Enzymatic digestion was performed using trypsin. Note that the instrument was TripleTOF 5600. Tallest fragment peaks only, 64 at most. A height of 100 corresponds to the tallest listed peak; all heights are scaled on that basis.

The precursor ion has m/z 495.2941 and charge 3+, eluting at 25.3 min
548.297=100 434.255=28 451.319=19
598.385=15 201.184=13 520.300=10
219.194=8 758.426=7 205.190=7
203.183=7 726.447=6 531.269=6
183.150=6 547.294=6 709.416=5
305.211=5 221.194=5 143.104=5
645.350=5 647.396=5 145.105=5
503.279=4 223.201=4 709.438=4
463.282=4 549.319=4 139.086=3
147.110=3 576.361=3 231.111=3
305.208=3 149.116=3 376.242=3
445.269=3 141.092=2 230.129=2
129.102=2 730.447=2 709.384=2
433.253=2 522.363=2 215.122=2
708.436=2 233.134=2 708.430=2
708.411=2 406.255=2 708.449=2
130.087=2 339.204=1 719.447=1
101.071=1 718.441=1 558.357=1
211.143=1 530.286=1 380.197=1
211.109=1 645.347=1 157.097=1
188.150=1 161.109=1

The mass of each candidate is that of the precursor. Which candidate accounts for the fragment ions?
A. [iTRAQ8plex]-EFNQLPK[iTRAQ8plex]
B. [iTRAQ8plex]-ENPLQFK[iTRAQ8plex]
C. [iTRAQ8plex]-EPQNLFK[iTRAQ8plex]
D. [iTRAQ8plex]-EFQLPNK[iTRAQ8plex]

Option B.

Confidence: confident
Fragment matches: b2 = 548.30, b1 = 434.26, y1 = 451.32, y2 = 598.39, a2 = 520.30, b4 = 758.43, y3 = 726.45, b2-NH3 = 531.27, internal-PL-CO = 183.15, y3-NH3 = 709.42, tag ion = 305.21, b3 = 645.35, y3-H2O = 708.44, a1 = 406.26, internal-PLQ = 339.20, imm(Q) = 101.07, internal-PL = 211.14, b2-H2O = 530.29